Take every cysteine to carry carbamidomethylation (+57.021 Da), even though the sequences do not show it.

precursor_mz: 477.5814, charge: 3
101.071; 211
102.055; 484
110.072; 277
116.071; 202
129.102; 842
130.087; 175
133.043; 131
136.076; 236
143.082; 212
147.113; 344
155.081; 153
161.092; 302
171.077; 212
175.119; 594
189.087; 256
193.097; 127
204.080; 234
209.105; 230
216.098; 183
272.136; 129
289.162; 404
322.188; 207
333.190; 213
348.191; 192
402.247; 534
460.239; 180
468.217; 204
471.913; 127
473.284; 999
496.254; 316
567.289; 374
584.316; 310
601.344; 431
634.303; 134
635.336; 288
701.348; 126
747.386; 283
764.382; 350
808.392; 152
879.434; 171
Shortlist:
* KKEGEEEQAINR 99%
Modified residues: none
Elemental formula: C58H99N19O23
Calculated mass: 1429.7161 Da
Precursor error: +4.4 ppm
Explained intensity: 44%
Species: Homo sapiens
Order taken from the database: E3-E6
Annotated peaks:
175.12: y(1)
289.16: y(2)
402.25: y(3)
473.28: y(4)
601.34: y(5)
129.10: b(2) 2+
701.35: b(6)
272.14: y(2)-NH3
584.32: y(5)-NH3
101.07: immonium Q
102.06: immonium E

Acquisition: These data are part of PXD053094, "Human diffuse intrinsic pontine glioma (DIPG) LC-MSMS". Organism(s): Homo sapiens. Sample conditions: material: anti-Flag immunoprecipitate from whole-cell lysate; extract: Flag affinity pull-down, SDS-PAGE gel bands. Proteins were proteolysed with trypsin. Instrument used: Q Exactive HF. Fragmentation used: HCD.